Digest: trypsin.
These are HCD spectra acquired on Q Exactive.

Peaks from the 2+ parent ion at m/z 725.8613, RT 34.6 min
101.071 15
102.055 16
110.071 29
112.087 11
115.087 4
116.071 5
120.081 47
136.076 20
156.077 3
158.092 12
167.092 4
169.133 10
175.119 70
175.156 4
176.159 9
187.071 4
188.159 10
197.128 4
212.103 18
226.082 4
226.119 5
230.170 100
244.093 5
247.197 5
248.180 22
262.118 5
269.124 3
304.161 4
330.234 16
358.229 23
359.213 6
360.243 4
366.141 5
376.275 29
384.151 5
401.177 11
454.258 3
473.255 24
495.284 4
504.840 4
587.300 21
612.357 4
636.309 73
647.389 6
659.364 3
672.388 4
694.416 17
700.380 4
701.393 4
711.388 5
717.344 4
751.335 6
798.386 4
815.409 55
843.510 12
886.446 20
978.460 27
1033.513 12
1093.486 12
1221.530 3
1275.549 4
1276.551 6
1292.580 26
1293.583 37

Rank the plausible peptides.
* [+229.1629]-QDNLDAFNER, probability 0.99

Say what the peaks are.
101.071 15 immonium Q
102.055 16 immonium E
110.071 29 unassigned
112.087 11 immonium R-NH3
115.087 4 unassigned
116.071 5 unassigned
120.081 47 immonium F
136.076 20 unassigned
156.077 3 unassigned
158.092 12 y1-NH3
167.092 4 unassigned
169.133 10 unassigned
175.119 70 y1
175.156 4 unassigned
176.159 9 unassigned
187.071 4 int. DA
188.159 10 unassigned
197.128 4 unassigned
212.103 18 unassigned
226.082 4 int. NE-H2O
226.119 5 unassigned
230.170 100 intact tag
244.093 5 int. NE
247.197 5 unassigned
248.180 22 unassigned
262.118 5 int. FN
269.124 3 unassigned
304.161 4 y2
330.234 16 a1
358.229 23 b1
359.213 6 unassigned
360.243 4 unassigned
366.141 5 unassigned
376.275 29 unassigned
384.151 5 unassigned
401.177 11 y3-NH3
454.258 3 unassigned
473.255 24 b2
495.284 4 unassigned
504.840 4 unassigned
587.300 21 b3
612.357 4 unassigned
636.309 73 y5
647.389 6 unassigned
659.364 3 unassigned
672.388 4 a4
694.416 17 unassigned
700.380 4 b4
701.393 4 unassigned
711.388 5 unassigned
717.344 4 p-NH3²⁺
751.335 6 y6
798.386 4 b5-NH3
815.409 55 b5
843.510 12 unassigned
886.446 20 b6
978.460 27 y8
1033.513 12 b7
1093.486 12 y9
1221.530 3 unassigned
1275.549 4 unassigned
1276.551 6 unassigned
1292.580 26 unassigned
1293.583 37 unassigned